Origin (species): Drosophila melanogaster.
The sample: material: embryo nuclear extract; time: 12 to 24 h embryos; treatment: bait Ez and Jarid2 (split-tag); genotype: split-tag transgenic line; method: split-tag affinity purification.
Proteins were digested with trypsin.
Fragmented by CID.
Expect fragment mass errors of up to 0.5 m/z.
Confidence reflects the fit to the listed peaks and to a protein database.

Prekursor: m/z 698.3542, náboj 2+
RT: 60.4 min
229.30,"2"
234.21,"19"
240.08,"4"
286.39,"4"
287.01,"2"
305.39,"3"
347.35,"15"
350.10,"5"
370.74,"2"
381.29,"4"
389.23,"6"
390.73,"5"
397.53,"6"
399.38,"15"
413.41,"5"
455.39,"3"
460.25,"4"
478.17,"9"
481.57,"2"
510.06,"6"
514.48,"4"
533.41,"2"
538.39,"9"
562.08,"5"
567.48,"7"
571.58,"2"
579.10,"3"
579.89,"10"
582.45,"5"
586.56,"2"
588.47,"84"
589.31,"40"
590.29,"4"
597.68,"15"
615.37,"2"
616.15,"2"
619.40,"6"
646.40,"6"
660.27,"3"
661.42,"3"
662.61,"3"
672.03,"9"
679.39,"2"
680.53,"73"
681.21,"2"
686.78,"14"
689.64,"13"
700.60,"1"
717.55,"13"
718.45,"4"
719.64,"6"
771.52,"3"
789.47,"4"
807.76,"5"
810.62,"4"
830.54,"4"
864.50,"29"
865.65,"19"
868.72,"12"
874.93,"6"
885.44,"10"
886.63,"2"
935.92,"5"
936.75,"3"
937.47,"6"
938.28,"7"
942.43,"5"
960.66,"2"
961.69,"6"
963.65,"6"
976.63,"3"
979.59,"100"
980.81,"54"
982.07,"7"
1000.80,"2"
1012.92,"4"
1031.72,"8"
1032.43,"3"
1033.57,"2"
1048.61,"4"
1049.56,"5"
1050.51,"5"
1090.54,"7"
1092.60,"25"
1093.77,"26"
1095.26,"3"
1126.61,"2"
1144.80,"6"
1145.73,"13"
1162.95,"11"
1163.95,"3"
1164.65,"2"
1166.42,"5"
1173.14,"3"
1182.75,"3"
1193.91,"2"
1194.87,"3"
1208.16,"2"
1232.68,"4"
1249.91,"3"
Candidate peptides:
1) DSTLDFQELLSK (confidence 0.99)
Modifications: none
Monoisotopic mass: 1394.6929 Da
Explained intensity: 43%
Backbone bonds with an ion: 8 of 11
From protein: Polycomb protein Su(z)12 (Su(z)12, Q9NJG9)
Location: 177-188
Taxon: Drosophila melanogaster
Measured neutral mass: 1394.694 Da
Peak identities: 234.21 y2, 347.35 y3, 389.23 a4, 399.38 b4-H2O, 460.25 y4, 588.47 y10-H2O++, 597.68 y10++, 661.42 b6-H2O, 679.39 b6, 689.64 p-H2O++, 717.55 y6, 718.45 y6 isotope, 789.47 b7-H2O, 864.50 y7, 865.65 y7 isotope, 979.59 y8, 1032.43 b9-NH3, 1033.57 b9-NH3 isotope, 1049.56 b9, 1092.60 y9, 1145.73 b10-NH3, 1232.68 b11-NH3